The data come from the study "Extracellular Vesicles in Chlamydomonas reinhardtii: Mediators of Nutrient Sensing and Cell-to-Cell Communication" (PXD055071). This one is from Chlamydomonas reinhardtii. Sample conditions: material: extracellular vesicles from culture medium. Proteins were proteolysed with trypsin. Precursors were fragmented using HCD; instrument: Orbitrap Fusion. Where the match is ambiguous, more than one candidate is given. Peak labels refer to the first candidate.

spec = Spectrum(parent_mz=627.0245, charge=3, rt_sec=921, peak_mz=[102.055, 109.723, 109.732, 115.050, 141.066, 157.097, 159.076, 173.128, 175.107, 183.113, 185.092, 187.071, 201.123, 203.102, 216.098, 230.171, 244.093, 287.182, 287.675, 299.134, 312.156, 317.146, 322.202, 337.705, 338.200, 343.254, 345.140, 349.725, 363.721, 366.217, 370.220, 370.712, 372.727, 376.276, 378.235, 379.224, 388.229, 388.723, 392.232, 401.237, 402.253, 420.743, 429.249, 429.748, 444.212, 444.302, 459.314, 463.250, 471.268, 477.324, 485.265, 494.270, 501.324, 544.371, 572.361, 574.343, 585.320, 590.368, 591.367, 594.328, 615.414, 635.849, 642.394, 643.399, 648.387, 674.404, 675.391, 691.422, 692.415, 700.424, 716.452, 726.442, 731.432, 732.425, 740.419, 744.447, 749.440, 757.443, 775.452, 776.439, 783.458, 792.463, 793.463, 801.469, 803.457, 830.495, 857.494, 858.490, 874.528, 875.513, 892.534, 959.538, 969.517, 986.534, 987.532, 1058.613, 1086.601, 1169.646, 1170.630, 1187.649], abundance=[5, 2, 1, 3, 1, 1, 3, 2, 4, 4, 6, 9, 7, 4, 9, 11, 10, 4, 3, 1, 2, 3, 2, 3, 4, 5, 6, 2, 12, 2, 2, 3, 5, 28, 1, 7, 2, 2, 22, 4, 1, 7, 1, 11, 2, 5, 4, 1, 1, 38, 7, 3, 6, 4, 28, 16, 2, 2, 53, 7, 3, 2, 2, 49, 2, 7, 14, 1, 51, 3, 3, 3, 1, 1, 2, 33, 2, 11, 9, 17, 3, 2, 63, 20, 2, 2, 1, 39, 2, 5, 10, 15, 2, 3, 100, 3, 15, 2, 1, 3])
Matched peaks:
376.28: y(1)
477.32: y(2)
591.37: y(3)
692.42: y(4)
793.46: y(5)
892.53: y(6)
343.25: b(1)
444.30: b(2)
501.32: b(3)
572.36: b(4)
643.40: b(5)
744.45: b(6)
801.47: b(7)
858.49: b(8)
987.53: b(9)
1086.60: b(10)
1187.65: b(11)
459.31: y(2)-18
574.34: y(3)-17
287.18: y(3)-18^2
287.68: y(3)-17^2
674.40: y(4)-18
675.39: y(4)-17
337.71: y(4)-18^2
338.20: y(4)-17^2
775.45: y(5)-18
776.44: y(5)-17
388.23: y(5)-18^2
388.72: y(5)-17^2
874.53: y(6)-18
875.51: y(6)-17
726.44: b(6)-18
783.46: b(7)-18
969.52: b(9)-18
1169.65: b(11)-18
716.45: a(6)
830.50: a(8)
959.54: a(9)
1058.61: a(10)
115.05: internal GG
141.07: internal TG-18
159.08: internal TG
173.13: internal VT-28
175.11: internal TT-28
183.11: internal VT-18
185.09: internal TT-18
187.07: internal GE
201.12: internal VT
203.10: internal TT
216.10: internal TN
244.09: internal GGE
299.13: internal TTN-18
317.15: internal TTN
345.14: internal TGGE
102.06: imm. E
230.17: whole tag
Peptide call: [TMT6plex]-LTGAATGGEVTTNTK[TMT6plex] (prob. 99%)
Mods: a TMT 6/10/11-plex tag on the N-terminus and a TMT 6/10/11-plex tag on K15
Theoretical neutral mass: 1878.0464 Da
Mass error: +2.8 ppm
Bonds covered: 14 of 14
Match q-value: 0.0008
From protein: Uncharacterized protein (CHLRE_09g406600v5, A8J7S1)
Protein's organism: Chlamydomonas reinhardtii
Stretches of unproven order: none